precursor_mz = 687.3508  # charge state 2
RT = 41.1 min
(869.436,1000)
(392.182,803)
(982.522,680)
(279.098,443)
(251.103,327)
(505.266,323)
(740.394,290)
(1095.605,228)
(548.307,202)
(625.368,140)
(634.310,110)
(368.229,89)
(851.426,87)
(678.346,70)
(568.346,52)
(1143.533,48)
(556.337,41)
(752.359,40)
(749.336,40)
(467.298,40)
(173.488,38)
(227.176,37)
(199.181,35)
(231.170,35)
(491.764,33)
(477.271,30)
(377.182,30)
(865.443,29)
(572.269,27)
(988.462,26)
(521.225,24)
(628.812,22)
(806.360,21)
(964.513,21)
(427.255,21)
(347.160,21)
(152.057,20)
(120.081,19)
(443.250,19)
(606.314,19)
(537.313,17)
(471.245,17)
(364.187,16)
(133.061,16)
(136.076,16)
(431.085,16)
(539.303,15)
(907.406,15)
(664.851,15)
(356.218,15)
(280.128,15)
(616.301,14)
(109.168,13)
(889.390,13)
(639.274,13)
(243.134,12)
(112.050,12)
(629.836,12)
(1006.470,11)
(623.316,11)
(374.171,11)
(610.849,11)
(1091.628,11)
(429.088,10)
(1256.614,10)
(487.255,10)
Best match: DYLIEDGTVHLV
P(correct): 99%
Mods: none
Chemical formula: C62H96N14O21
Precursor mass error: -0.3 ppm
Matched intensity: 92%
Backbone bonds with an ion: 11 of 11
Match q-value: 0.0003
Organism: Homo sapiens
Peptide ends: one end was not made by the enzyme
Order not fixed by the main ion series: none
Peaks accounted for: 869.436 [y(8)], 392.182 [b(3)], 982.522 [y(9)], 279.098 [b(2)], 251.103 [a(2)], 505.266 [b(4)], 740.394 [y(7)], 1095.605 [y(10)], 548.307 [y(10)++], 625.368 [y(6)], 634.310 [b(5)], 368.229 [y(3)], 851.426 [y(8)-H2O], 678.346 [prec-H2O++], 568.346 [y(5)], 1143.533 [b(10)], 749.336 [b(6)], 467.298 [y(4)], 227.176 [internal LI], 199.181 [internal LI-CO], 231.170 [y(2)], 491.764 [y(9)++], 477.271 [a(4)], 572.269 [b(10)++], 988.462 [b(9)-H2O], 628.812 [b(11)++], 806.360 [b(7)], 964.513 [y(9)-H2O], 606.314 [a(5)], 471.245 [internal LIED], 364.187 [a(3)], 136.076 [immonium Y], 539.303 [y(10)-H2O++], 907.406 [b(8)], 356.218 [internal LIE], 616.301 [b(5)-H2O], 889.390 [b(8)-H2O], 243.134 [internal IE], 629.836 [y(11)++], 1006.470 [b(9)], 374.171 [b(3)-H2O], 1256.614 [b(11)], 487.255 [b(4)-H2O]

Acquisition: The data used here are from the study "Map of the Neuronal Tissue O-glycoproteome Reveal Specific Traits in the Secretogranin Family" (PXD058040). This one is from Homo sapiens. The study maps GalNAc-type O-glycosylation and glycosaminoglycan (GAG) attachment sites on neuronal proteins. These runs analyse GAG-glycopeptides from the secretome of wild-type SH-SY5Y neuroblastoma cells, used to identify GAG attachment sites, for example on Chromogranin A. Sample conditions: strain: SH-SY5Y; material: conditioned culture medium (secretome); genotype: wild type; medium: serum-free RPMI. Proteins were proteolysed with trypsin. Acquisition details: instrument Orbitrap Fusion, fragmentation HCD.